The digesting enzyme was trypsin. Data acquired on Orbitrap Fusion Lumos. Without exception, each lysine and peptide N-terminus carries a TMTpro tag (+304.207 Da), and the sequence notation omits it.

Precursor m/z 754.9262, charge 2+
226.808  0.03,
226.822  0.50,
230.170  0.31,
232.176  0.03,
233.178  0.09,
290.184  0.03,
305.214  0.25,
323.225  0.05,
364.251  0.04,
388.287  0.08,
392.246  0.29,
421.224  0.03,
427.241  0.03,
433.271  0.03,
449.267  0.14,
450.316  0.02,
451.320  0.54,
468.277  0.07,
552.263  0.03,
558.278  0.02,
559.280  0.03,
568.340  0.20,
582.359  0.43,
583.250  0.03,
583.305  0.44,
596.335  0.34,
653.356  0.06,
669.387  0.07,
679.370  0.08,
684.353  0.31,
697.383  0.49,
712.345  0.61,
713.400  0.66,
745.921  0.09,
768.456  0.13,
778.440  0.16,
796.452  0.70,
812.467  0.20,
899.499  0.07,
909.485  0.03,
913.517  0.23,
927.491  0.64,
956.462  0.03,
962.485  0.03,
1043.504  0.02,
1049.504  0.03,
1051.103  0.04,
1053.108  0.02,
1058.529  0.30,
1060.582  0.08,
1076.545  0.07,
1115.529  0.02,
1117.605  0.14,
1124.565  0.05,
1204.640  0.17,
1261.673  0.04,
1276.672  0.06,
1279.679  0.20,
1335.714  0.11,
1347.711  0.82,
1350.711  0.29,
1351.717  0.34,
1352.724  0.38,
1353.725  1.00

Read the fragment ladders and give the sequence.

Precursor record: m/z 754.9262 | charge 2+ | neutral mass 1507.838 Da.

y ions read from the C-terminal end; the starting point is water plus a proton (19.018):
y1 451.320: +432.302 = K(+304.21)
y2 582.359: +131.039 = M
y3 713.400: +131.041 = M
y4 812.467: +99.067 = V
y5 913.517: +101.050 = T
y6 1060.582: +147.065 = F
y7 1117.605: +57.023 = G
MH+ - last y ion: 391.24 = S with the terminal +304.21

Start at 1.007 (a proton) and follow the b series from the N-terminus:
b1 392.246: +391.239 = S with the terminal +304.21
b2 449.267: +57.021 = G
b3 596.335: +147.068 = F
b4 697.383: +101.048 = T
b5 796.452: +99.069 = V
b6 927.491: +131.039 = M
b7 1058.529: +131.038 = M
MH+ - H2O - last b ion: 432.31 = K(+304.21)

SGFTVMMK is the matched peptide, and its calculated mass is 1507.839 Da.

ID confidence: 0.99
Fragment ions: 451.320 y1 | 582.359 y2 | 713.400 y3 | 812.467 y4 | 913.517 y5 | 1060.582 y6 | 1117.605 y7 | 392.246 b1 | 449.267 b2 | 596.335 b3 | 697.383 b4 | 796.452 b5 | 927.491 b6 | 1058.529 b7 | 679.370 b4-H2O | 778.440 b5-H2O | 909.485 b6-H2O | 364.251 a1 | 568.340 a3 | 669.387 a4 | 768.456 a5 | 899.499 a6 | 745.921 parent-H2O++ | 305.214 cleaved tag